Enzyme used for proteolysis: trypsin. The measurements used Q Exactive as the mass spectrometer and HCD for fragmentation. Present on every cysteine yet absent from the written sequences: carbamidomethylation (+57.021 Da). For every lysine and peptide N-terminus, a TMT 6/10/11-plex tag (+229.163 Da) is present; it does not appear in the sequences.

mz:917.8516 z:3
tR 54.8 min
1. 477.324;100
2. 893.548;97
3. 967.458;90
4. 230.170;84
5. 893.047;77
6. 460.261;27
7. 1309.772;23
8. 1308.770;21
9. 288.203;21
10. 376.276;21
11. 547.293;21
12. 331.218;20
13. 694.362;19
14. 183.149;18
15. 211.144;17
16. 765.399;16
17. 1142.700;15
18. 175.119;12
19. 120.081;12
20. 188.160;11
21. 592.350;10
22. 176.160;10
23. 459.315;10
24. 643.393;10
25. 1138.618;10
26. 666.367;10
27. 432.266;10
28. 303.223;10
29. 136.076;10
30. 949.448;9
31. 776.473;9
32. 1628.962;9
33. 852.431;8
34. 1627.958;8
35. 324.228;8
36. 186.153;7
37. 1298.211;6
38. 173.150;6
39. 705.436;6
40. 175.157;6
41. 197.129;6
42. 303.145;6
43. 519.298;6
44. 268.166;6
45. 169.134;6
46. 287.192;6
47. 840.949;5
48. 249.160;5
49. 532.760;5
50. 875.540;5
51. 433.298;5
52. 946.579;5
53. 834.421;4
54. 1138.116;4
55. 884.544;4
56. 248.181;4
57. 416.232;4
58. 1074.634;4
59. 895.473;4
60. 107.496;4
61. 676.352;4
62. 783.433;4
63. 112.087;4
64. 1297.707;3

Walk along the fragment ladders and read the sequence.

In neutral form, the 3+ precursor at m/z 917.8516 has a mass of 2750.533 Da.

y-ion ladder, read starting at the C-terminus, from H2O plus a proton (19.018):
y1 376.276: +357.258 = K(+229.16)
y2 477.324: +101.048 = T
y3 592.350: +115.026 = D
y4 705.436: +113.086 = L/I
y5 776.473: +71.037 = A
y6 875.540: +99.067 = V
y7 946.579: +71.039 = A
y9 1142.700: +196.121 = a gap that may be P + V (this step gives no order)
What remains between the final y ion and the whole peptide (MH+)? 1608.84 = a gap, left open

b fragments, read from the N-terminus, starting with one proton (1.007):
b1 331.218: +330.211 = T with the terminal +229.16
b2 460.261: +129.043 = E
b3 547.293: +87.032 = S
b4 694.362: +147.069 = F
b5 765.399: +71.037 = A
b6 852.431: +87.032 = S
b7 967.458: +115.027 = D

The complement of y 1142.700 lies 642.39 from b 967.458: a gap, left open

Partial sequence: TESFASD{642.39}{196.121}AVALDTK. Each L may be isoleucine.

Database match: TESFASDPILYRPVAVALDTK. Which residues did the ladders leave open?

PILYR weighs 642.385, for the gap of 642.39.
PV weighs 196.121, for the gap of 196.121.
The peptide's calculated mass is 2750.526 Da.

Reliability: very high
Fragment annotation:
477.324,y2
893.548,y14^2 M+1
967.458,b7
230.170,whole tag
893.047,y14^2
460.261,b2
376.276,y1
547.293,b3
331.218,b1
694.362,b4
183.149,int(PI-CO)
211.144,int(PI)
765.399,b5
1142.700,y9
120.081,immonium F
592.350,y3
459.315,y2-H2O
643.393,int(PILYR)
1138.618,b19^2 M+1
666.367,a4
432.266,a2
303.223,a1
136.076,immonium Y
949.448,b7-H2O
776.473,y5
852.431,b6
324.228,int(PIL)
705.436,y4
197.129,int(PV)
519.298,a3
268.166,int(PVA)
169.134,int(PV-CO)
875.540,y6
946.579,y7
834.421,b6-H2O
1138.116,b19^2
676.352,b4-H2O
112.087,immonium R-NH3